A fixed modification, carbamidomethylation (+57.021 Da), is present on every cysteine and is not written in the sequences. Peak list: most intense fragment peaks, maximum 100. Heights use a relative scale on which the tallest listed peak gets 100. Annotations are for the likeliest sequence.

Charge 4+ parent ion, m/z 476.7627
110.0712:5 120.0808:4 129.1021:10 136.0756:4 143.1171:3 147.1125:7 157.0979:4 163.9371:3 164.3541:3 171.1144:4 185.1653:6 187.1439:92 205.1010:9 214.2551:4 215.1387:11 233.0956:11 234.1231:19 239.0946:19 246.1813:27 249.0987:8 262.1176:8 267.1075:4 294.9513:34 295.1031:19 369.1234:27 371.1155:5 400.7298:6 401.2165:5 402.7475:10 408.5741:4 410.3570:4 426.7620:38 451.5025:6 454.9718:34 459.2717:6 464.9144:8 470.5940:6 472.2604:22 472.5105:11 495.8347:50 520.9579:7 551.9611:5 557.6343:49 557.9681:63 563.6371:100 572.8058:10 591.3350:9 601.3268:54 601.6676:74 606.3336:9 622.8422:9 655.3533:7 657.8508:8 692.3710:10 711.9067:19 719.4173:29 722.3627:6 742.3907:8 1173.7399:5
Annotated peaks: y1+ at 147.1125 | y2+ at 246.1813 | y10++ at 591.3350 | y11++ at 655.3533 | y12++ at 711.9067 | y14+++ at 563.6371 | y15+++ at 601.3268 | b2+ at 215.1387 | y1-H2O+ at 129.1021 | a2+ at 187.1439 | precursor-NH3++++ at 472.2604 | imm. H at 110.0712 | precursor-NH3++++ iso1 at 472.5105
Best match: TLEHLQLSHDQLLEVK as its M+1 isotope
Match probability: 0.85
Other contenders: something else - 0.15
Mods: none
Share of listed intensity explained: 36%
Source protein: Hexokinase-2 (HK2, P52789)
Species: Homo sapiens

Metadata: Taxon: Homo sapiens. Proteins were digested with trypsin. Which fragmentation method? HCD.